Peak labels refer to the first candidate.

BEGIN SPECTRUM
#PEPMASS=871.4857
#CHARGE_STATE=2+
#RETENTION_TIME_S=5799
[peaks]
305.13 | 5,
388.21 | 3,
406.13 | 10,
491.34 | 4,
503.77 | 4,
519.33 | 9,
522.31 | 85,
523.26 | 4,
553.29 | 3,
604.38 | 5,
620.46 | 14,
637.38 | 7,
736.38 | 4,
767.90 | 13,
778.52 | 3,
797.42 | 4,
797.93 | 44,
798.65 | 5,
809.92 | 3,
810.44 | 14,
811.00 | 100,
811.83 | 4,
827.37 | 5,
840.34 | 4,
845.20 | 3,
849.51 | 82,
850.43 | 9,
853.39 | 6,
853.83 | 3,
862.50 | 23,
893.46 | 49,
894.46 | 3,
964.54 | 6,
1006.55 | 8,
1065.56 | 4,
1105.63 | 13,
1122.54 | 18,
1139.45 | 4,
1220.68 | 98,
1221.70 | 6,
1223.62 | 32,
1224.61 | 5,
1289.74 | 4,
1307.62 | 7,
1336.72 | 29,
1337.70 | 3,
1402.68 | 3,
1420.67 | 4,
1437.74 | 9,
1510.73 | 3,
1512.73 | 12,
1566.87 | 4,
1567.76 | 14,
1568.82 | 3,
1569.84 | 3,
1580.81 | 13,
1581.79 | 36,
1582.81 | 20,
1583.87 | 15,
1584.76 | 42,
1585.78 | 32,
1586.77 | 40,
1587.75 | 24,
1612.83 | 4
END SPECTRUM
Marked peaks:
305.13 y2-NH3
406.13 b1
491.34 a2
519.33 b2
522.31 y4
523.26 y4+i
620.46 b3
637.38 y5
736.38 y6
778.52 b5
849.51 y7
850.43 y7+i
862.50 precursor-H2O^2
893.46 b6
894.46 b6+i
964.54 y8
1006.55 b7
1065.56 y9
1105.63 b8
1122.54 y10
1220.68 b9
1221.70 b9+i
1223.62 y11
1224.61 y11+i
1289.74 b10-H2O
1307.62 b10
1336.72 y12
1337.70 y12+i
1402.68 b11-H2O
1420.67 b11
1567.76 b12
1568.82 b12+i
Proposed peptides:
* [+304.2071]-TITGTDLVDSIFR, probability 99%
PTMs: a TMTpro tag on the N-terminus | Molecular formula: C71[13C]7H129N17[15N]2O25 | Matched intensity: 54% | Bond coverage: 12 of 12 | From protein: Regulatory protein, LuxR:Response regulator receiver (KY5_4882, A0A291QDL5) | Protein's organism: Streptomyces formicae | Precursor neutral mass: 1740.957 Da

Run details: The sample was taken from Streptomyces formicae. Sample conditions: material: whole-cell biomass; medium: SFM agar; time: 5 days growth. Digestion protease: trypsin. The spectra come from Orbitrap Eclipse, and fragmentation was by CID. Fragment tolerance: 0.5 m/z.